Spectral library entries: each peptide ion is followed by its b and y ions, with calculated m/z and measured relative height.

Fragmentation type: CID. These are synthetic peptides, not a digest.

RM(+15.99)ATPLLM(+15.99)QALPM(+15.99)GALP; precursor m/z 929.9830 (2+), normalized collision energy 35
1383.7374 [30] (y13)
1258.6647 [330] (b11)
1145.5806 [40] (b10)
1074.5435 [20] (b9)
1060.5166 [10] (y10)
946.4849 [20] (b8)
913.4811 [10] (y9)
872.4514 [999] (b16++)
815.9093 [180] (b15++)
799.4495 [30] (b7)
780.3907 [20] (b14++)
751.8800 [10] (b13++)
714.3855 [20] (y7)
686.3654 [20] (b6)
601.3014 [140] (y6)
476.2286 [30] (b4)

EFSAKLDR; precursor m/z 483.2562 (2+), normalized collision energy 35
791.3934 [500] (b7)
689.3940 [999] (y6)
602.3621 [375] (y5)
563.2824 [125] (b5)
531.3250 [624] (y4)
418.7349 [999] (y7++)
403.2299 [874] (y3)
345.2007 [749] (y6++)
290.1459 [250] (y2)
175.1190 [624] (y1)

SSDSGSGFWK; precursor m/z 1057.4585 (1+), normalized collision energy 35
970.4265 [40] (y9)
911.3530 [210] (b9)
883.3945 [180] (y8)
768.3675 [999] (y7)
725.2737 [150] (b8)
681.3355 [140] (y6)
624.3140 [80] (y5)
578.2053 [30] (b7)
537.2820 [130] (y4)
521.1838 [20] (b6)
480.2605 [90] (y3)
333.1921 [120] (y2)

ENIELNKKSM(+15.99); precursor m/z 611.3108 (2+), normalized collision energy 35
1056.5684 [154] (b9)
978.5289 [154] (y8)
969.5364 [461] (b8)
865.4448 [922] (y7)
736.4022 [999] (y6)
623.3181 [692] (y5)
599.3035 [154] (b5)
546.7896 [845] (y9++)
528.7878 [384] (b9++)
509.2752 [384] (y4)
489.7681 [845] (y8++)
486.2195 [230] (b4)
485.2718 [77] (b8++)
433.2260 [154] (y7++)
381.1802 [384] (y3)
368.7047 [154] (y6++)
357.1768 [230] (b3)
253.0853 [384] (y2)
244.0928 [384] (b2)

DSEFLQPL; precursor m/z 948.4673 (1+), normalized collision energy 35
817.3727 [20] (b7)
746.4083 [10] (y6)
720.3199 [999] (b6)
592.2613 [280] (b5)
479.1772 [80] (b4)
357.2133 [40] (y3)
332.1089 [20] (b3)

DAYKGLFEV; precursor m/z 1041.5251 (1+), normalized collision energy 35
926.4982 [320] (y8)
924.4462 [999] (b8)
855.4611 [270] (y7)
795.4036 [789] (b7)
692.3978 [460] (y6)
648.3351 [509] (b6)
535.2511 [90] (b5)
478.2296 [60] (b4)
350.1347 [60] (b3)

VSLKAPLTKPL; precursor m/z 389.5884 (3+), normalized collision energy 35
739.4713 [40] (y7)
668.4341 [40] (y6)
596.3766 [40] (b6)
571.3813 [40] (y5)
534.3448 [999] (y10++)
518.3317 [40] (b10++)
499.3239 [60] (b5)
490.8288 [899] (y9++)
469.8053 [20] (b9++)
458.2973 [260] (y4)
434.2867 [90] (y8++)
428.2867 [30] (b4)
370.2393 [30] (y7++)
357.2496 [30] (y3)
355.2340 [100] (b7++)
334.7207 [100] (y6++)
300.1918 [20] (b3)
298.6920 [150] (b6++)
250.1656 [10] (b5++)
229.1547 [80] (y2)
187.1077 [230] (b2)

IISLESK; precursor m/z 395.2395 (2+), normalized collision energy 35
676.3876 [50] (y6)
563.3035 [999] (y5)
556.3341 [20] (b5)
476.2715 [20] (y4)
314.2074 [10] (b3)
234.1448 [40] (y2)
227.1754 [260] (b2)